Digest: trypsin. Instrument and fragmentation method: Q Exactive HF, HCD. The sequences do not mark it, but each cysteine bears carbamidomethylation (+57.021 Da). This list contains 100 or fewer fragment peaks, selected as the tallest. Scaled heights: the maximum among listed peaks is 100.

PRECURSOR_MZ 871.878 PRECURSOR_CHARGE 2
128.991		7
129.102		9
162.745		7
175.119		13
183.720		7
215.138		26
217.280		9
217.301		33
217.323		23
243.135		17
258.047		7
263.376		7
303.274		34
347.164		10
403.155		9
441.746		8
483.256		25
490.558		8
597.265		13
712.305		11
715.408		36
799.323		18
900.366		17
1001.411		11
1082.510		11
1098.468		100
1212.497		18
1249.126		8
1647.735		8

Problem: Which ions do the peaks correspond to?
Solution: 175.119 y(1), 347.164 y(3), 597.265 y(5), 799.323 y(7), 900.366 y(8), 1001.411 y(9), 1098.468 y(10), 1212.497 y(11), 243.135 b(2), 215.138 a(2)

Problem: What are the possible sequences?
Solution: LESGGSNPTTSDSYGDR
Posterior probability: 0.99
Alternatives: -

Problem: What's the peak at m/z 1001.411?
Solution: m/z 1001.411 corresponds to y(9), i.e. the last 9 residues (TTSDSYGDR), charge 1+.

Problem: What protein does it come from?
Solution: Protein phosphatase 1 regulatory subunit 12B (PPP1R12B, O60237), residues 837 to 853.

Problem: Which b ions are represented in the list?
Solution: b2.